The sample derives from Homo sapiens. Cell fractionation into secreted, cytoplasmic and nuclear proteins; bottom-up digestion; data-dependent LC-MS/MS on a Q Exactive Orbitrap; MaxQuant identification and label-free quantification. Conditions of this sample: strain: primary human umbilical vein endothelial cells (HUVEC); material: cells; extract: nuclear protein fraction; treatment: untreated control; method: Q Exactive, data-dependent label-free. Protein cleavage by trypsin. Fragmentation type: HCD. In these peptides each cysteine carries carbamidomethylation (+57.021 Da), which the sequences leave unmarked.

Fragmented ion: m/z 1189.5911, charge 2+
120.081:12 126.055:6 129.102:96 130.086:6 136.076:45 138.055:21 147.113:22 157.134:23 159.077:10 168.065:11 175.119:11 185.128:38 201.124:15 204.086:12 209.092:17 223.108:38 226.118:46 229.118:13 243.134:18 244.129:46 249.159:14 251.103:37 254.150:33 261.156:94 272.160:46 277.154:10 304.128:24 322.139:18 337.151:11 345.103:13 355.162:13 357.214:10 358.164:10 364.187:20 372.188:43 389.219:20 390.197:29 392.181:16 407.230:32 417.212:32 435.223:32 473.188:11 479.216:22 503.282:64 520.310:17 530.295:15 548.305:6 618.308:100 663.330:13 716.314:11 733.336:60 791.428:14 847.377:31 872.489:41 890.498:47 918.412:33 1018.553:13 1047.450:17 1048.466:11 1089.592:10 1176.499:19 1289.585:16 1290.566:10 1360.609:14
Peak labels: y1 (147.11); y2 (261.16); y3 (390.20); y4 (503.28); y5 (618.31); y6 (733.34); y7 (847.38); y8 (918.41); y9 (1047.45); y10 (1176.50); y11 (1289.59); y12 (1360.61); b2 (185.13); b3 (272.16); b4 (435.22); b5 (548.31); b6 (663.33); b7 (791.43); b8 (890.50); b9 (1018.55); b10 (1089.59); y1-18 (129.10); y1-17 (130.09); y2-17 (244.13); y3-18 (372.19); y6-17 (716.31); b3-18 (254.15); b4-18 (417.21); b5-18 (530.30); b8-18 (872.49); a2 (157.13); a4 (407.23); a5 (520.31); int AS (159.08); int LD-28 (201.12); int SY-28 (223.11); int LD (229.12); int LE (243.13); int YL-28 (249.16); int SY (251.10); int YL (277.15); int ASY-18 (304.13); int ASY (322.14); int NN[Deamidated]D (345.10); int LDK (357.21); int SYL (364.19); int YLD (392.18); int N[Deamidated]DLE (473.19); int SYLD (479.22); imm Y (136.08)
Best match: LASYLDKVQALEEANN[Deamidated]DLENK
Conf.: very strong, 99%
Could also be: nothing close
PTMs: deamidation on N16
Monoisotopic mass: 2377.1649 Da
Precursor mass error: +1.2 ppm
Matched intensity: 87%
Protein: Keratin, type I cytoskeletal 9 (KRT9, P35527)
Protein positions: 164-184
Organism: Homo sapiens
Observed mass: 2377.168 Da